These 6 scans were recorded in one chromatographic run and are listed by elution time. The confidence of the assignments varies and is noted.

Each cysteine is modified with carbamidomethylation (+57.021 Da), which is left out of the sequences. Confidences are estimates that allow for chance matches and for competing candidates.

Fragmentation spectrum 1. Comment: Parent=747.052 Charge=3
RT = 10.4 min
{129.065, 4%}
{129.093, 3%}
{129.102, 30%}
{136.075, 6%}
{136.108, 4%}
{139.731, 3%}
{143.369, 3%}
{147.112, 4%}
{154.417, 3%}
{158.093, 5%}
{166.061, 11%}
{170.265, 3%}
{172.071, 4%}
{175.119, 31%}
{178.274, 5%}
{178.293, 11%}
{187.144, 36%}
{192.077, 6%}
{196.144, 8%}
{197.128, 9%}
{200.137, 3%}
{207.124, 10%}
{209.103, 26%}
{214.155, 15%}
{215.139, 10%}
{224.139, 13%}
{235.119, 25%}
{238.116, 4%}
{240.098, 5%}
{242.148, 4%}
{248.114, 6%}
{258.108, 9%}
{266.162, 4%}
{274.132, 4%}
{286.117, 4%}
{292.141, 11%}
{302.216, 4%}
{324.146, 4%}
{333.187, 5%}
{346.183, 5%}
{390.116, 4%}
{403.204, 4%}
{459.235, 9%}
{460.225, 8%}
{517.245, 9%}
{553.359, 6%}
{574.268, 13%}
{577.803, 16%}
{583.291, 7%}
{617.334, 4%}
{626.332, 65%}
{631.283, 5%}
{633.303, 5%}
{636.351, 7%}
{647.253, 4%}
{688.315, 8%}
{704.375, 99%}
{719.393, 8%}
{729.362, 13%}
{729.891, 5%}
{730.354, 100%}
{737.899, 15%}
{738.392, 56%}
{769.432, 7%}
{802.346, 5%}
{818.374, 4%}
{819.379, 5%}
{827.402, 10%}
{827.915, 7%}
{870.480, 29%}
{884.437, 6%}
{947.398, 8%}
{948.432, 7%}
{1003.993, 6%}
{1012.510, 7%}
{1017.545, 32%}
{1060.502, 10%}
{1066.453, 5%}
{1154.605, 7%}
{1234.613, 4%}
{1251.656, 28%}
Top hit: TIEQIHKEAKIEEQEEQR picked at isotope +1 - 45%; alternatively another sequence or form - 55%
Precursor neutral mass: 2238.134 Da (M+1 peak)
Marked peaks: y1-NH3 = 158.093, y1 = 175.119, a2 = 187.144, b2-H2O = 197.128, b2 = 215.139, b6-H2O = 704.375, y6 = 818.374, y6 M+1 = 819.379, y13 2+ = 827.402, y7 = 947.398, y16-NH3 2+ = 1003.993, y16 2+ = 1012.510, y8 = 1060.502

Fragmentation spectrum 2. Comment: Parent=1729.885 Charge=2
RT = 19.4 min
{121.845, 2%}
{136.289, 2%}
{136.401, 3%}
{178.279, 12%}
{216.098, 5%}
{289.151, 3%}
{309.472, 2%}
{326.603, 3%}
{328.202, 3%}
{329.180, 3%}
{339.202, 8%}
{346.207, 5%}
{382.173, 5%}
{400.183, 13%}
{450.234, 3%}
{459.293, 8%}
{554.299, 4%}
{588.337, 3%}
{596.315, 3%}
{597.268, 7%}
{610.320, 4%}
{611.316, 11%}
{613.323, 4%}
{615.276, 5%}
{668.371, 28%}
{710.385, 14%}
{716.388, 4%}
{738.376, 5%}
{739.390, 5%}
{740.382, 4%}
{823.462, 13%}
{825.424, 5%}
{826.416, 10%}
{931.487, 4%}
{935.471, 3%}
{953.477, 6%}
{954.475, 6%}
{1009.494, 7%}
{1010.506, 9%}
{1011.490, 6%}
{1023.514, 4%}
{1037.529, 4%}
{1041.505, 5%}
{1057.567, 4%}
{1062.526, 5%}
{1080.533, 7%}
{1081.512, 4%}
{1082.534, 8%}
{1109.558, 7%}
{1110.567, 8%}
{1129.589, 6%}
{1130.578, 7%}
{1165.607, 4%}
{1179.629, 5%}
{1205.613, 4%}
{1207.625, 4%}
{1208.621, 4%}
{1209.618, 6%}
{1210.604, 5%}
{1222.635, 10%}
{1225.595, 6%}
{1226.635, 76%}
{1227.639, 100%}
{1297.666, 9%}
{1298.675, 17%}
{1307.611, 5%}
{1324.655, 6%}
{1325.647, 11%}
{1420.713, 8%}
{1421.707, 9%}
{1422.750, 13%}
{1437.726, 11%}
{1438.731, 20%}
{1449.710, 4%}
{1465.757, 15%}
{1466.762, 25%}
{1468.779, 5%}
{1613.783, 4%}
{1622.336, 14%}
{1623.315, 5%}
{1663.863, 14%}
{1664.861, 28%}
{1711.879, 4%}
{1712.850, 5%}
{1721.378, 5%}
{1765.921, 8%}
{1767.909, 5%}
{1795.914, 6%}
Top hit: SQPSSQPLQSGQVLPSATPTPAAPPTSQQELQAK picked at isotope +2 - 99%
Modifications: none
Precursor neutral mass: 3457.755 Da (M+2 peak)
Residues whose order the peaks leave open: S1-Q2, P3-S4, S5-Q6, P7-L8, S10-Q12, P15-T18, P19-T20, P21-A22, P25-T26, S27-Q28, Q32-K34
Marked peaks: b2 = 216.098, y3-NH3 = 329.180, int. QPL = 339.202, y3 = 346.207, b4-H2O = 382.173, b4 = 400.183, y4 = 459.293, y5 = 588.337, b6-H2O = 597.268, int. PSSQPL = 610.320, int. PLQSGQ = 611.316, b6 = 615.276, y6 = 716.388, b8 = 825.424, y8 = 931.487, b9-H2O = 935.471, b9 = 953.477, b9 M+1 = 954.475, y20 2+ = 1010.506, y10 = 1129.589, y11-H2O = 1208.621, y11-NH3 = 1209.618, b12 = 1225.595, y11 = 1226.635, y11 M+1 = 1227.639, y12 = 1297.666, y12 M+1 = 1298.675, b13-NH3 = 1307.611, b13 = 1324.655, b13 M+1 = 1325.647, b14-NH3 = 1420.713, b14-NH3 M+1 = 1421.707, b14 = 1437.726, b14 M+1 = 1438.731, y14 = 1465.757, y14 M+1 = 1466.762, y16 = 1663.863, y16 M+1 = 1664.861

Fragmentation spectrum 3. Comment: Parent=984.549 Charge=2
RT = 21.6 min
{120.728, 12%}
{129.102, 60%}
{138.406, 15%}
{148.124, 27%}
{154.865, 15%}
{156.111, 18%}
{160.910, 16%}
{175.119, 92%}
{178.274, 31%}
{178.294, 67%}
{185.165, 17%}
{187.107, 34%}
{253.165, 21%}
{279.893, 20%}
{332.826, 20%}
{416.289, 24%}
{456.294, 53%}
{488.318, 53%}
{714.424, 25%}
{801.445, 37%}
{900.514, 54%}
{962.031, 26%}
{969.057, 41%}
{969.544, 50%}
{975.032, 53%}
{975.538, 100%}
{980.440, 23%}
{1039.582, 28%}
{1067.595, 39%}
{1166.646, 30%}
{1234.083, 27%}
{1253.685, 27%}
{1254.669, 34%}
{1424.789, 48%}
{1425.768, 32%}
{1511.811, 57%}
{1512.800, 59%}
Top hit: SVIRSPLANEVSPETVLR picked at isotope +1 - 90%
Modifications: none
Precursor neutral mass: 1967.083 Da (M+1 peak)
Residues whose order the peaks leave open: S1-V2, I3-R4, P6-E10, P13-E14, T15-L17
Marked peaks: y1 = 175.119, b2 = 187.107, b4 = 456.294, y4 = 488.318, y6 = 714.424, y7 = 801.445, y8 = 900.514, precursor-H2O 2+ = 975.032, precursor-NH3 2+ = 975.538, b10 = 1067.595, b11 = 1166.646, b12 = 1253.685, y13 = 1424.789, y14 = 1511.811

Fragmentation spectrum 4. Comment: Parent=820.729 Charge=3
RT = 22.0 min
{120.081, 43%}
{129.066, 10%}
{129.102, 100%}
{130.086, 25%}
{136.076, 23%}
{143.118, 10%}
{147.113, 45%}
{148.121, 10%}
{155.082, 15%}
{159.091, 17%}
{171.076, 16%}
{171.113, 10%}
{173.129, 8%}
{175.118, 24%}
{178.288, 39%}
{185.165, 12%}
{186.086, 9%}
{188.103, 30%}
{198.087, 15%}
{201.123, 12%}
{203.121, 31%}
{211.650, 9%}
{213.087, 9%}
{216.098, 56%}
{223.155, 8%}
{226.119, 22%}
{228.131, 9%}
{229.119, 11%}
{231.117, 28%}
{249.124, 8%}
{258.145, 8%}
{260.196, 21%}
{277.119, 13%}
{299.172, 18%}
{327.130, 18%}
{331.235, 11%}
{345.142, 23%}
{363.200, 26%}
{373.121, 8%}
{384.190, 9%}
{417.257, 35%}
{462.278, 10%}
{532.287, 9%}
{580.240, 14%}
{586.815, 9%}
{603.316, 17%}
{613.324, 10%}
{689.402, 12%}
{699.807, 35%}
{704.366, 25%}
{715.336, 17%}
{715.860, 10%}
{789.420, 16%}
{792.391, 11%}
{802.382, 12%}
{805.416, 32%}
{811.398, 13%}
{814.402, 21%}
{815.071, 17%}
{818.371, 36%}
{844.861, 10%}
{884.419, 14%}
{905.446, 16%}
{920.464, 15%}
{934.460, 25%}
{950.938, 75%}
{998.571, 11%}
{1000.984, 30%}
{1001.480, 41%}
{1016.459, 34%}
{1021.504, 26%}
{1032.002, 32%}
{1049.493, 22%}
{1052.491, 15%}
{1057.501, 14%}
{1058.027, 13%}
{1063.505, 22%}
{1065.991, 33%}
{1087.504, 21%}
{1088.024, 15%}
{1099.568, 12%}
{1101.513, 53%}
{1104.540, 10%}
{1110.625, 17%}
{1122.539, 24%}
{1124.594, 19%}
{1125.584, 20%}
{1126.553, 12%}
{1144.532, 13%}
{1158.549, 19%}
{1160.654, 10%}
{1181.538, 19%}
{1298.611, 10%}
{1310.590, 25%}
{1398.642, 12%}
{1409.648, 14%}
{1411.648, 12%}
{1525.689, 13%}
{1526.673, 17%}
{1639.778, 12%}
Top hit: NTEISFKLGEEFEETTADNRK picked at isotope +2 - 99%
Modifications: none
Precursor neutral mass: 2459.165 Da (M+2 peak)
Residues whose order the peaks leave open: N1-T2, S5-L8, G9-F12, N19-R20
Marked peaks: immonium F = 120.081, y1-H2O = 129.102, y1-NH3 = 130.086, y1 = 147.113, a2 = 188.103, b2-H2O = 198.087, b2 = 216.098, b3-H2O = 327.130, b3 = 345.142, int. SFK = 363.200, y3 = 417.257, y4 = 532.287, y5 = 603.316, y6 = 704.366, y7 = 805.416, y8 = 934.460, y17 2+ = 1000.984, y17 2+ M+1 = 1001.480, y9 = 1063.505, y13 = 1525.689

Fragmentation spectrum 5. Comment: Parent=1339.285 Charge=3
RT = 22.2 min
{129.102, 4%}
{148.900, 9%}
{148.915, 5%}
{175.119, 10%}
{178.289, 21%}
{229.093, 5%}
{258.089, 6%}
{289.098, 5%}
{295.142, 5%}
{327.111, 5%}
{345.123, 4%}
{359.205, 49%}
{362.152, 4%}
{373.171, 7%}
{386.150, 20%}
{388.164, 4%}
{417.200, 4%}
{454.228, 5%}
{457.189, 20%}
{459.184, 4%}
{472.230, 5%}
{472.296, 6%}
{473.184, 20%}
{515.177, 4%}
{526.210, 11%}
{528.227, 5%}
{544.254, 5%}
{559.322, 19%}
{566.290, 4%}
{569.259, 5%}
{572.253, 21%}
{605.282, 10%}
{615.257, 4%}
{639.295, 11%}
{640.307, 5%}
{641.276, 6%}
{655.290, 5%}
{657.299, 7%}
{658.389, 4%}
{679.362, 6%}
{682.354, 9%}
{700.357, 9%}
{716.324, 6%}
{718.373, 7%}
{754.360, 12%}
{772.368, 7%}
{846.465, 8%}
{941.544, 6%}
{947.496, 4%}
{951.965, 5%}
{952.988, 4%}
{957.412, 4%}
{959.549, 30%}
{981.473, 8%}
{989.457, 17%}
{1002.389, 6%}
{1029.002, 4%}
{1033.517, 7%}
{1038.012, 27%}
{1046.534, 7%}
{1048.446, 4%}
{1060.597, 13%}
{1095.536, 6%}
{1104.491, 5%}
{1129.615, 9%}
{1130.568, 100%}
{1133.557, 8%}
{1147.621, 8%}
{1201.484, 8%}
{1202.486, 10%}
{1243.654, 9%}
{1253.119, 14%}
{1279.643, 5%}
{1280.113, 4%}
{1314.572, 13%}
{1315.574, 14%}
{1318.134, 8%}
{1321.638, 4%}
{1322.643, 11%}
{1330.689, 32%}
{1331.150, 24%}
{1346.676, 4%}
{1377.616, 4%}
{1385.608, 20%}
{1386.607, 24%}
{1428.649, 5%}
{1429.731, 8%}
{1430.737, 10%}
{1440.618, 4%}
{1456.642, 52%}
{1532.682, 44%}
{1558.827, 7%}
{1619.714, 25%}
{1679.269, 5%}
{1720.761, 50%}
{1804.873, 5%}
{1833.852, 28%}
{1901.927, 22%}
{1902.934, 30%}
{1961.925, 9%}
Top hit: SCQEMAASHQALAAPCQ[Deamidated]ASLPSCQVSLPSCQVSLPSR picked at isotope +1 - 65%; alternatively SCQEMAASHQALAAPCQASLPSCQVSLPSCQVSLPSR picked at isotope +2 - 15%; alternatively SCQEMAASHQALAAPCQASLPSCQ[Deamidated]VSLPSCQVSLPSR picked at isotope +1 - 10%
Precursor neutral mass: 4014.833 Da (M+1 peak)
Marked peaks (top candidate): y1 = 175.119, int. PSC = 345.123, y3 = 359.205, y4 = 472.296, int. PSCQ = 473.184, y5 = 559.322, int. PSCQV = 572.253, y6 = 658.389, b18 2+ = 957.412, b9 = 1002.389, y9 = 1033.517, b20-H2O 2+ = 1048.446, y10 = 1130.568, b11 = 1201.484, b11 M+1 = 1202.486, y11 = 1243.654, y23 2+ = 1280.113, b12 = 1314.572, b12 M+1 = 1315.574, y12 = 1330.689, b26-H2O 2+ = 1377.616, b13 = 1385.608, b26 2+ = 1386.607, a14 = 1428.649, y13 = 1429.731, y13 M+1 = 1430.737, b14 = 1456.642, b31 2+ = 1679.269, y16 = 1804.873, y17 = 1901.927, y17 M+1 = 1902.934

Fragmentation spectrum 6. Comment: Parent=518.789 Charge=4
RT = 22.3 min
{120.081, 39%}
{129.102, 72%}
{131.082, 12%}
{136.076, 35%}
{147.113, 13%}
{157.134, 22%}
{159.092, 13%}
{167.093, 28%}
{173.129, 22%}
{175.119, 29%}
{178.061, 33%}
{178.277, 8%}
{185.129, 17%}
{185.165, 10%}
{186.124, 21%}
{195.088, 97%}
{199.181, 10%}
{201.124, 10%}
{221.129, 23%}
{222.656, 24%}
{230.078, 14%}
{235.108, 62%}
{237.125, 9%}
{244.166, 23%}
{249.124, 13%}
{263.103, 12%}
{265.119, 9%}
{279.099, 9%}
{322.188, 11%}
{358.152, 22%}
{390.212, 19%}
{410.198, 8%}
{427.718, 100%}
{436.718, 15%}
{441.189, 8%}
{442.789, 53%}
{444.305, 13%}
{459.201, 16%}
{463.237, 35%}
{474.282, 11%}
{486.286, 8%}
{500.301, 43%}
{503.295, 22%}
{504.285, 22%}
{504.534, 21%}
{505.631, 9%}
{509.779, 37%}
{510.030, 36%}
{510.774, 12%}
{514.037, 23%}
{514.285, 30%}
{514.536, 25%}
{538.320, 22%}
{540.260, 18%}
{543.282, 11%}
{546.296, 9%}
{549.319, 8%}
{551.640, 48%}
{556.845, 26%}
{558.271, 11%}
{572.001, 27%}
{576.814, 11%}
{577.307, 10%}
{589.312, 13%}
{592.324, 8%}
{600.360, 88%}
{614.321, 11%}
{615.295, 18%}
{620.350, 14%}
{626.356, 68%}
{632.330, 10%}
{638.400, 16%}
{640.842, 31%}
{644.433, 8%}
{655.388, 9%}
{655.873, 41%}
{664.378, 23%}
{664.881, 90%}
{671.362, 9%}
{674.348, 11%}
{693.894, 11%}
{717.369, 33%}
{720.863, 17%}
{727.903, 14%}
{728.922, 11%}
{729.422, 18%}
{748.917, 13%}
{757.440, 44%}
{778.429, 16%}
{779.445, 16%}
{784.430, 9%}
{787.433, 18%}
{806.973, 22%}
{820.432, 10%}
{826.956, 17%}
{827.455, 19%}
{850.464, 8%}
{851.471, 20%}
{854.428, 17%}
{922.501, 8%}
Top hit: GHYTVGKESIDLVLDRIR picked at isotope +1 - 99%
Modifications: none
Precursor neutral mass: 2071.127 Da (M+1 peak)
Residues whose order the peaks leave open: L12-D15, R16-I17
Marked peaks: immonium Y = 136.076, a2 = 167.093, int. TV-CO = 173.129, y1 = 175.119, int. GK = 186.124, b2 = 195.088, int. TV = 201.124, y3 2+ = 222.656, int. YT-CO = 237.125, int. YT = 265.119, b3 = 358.152, b8 2+ = 436.718, b4-H2O = 441.189, y7 2+ = 442.789, y3 = 444.305, b4 = 459.201, y12 3+ = 486.286, y8 2+ = 500.301, y17 4+ = 504.285, y17 4+ M+1 = 504.534, precursor-H2O 4+ = 514.037, precursor-NH3 4+ = 514.285, precursor-NH3 4+ M+1 = 514.536, y14 3+ = 538.320, b5-H2O = 540.260, b15 3+ = 543.282, y9 2+ = 556.845, b5 = 558.271, y15 3+ = 572.001, y10 2+ = 600.360, b6 = 615.295, y16 3+ = 626.356, y5-NH3 = 655.388, y11-H2O 2+ = 655.873, y11 2+ = 664.881, y12 2+ = 728.922, y12 2+ M+1 = 729.422, y13 2+ = 757.440, y14 2+ = 806.973

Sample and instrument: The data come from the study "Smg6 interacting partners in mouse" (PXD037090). The sample comes from Mus musculus. Experimental condition: material: chromatoid body from testis; genotype: control (Smg6 floxed, Ngn3-Cre negative); extract: DDX4 immunoprecipitation (chromatoid body isolation). Enzyme used for proteolysis: trypsin. MS/MS on LTQ Orbitrap Elite, fragmentation by HCD.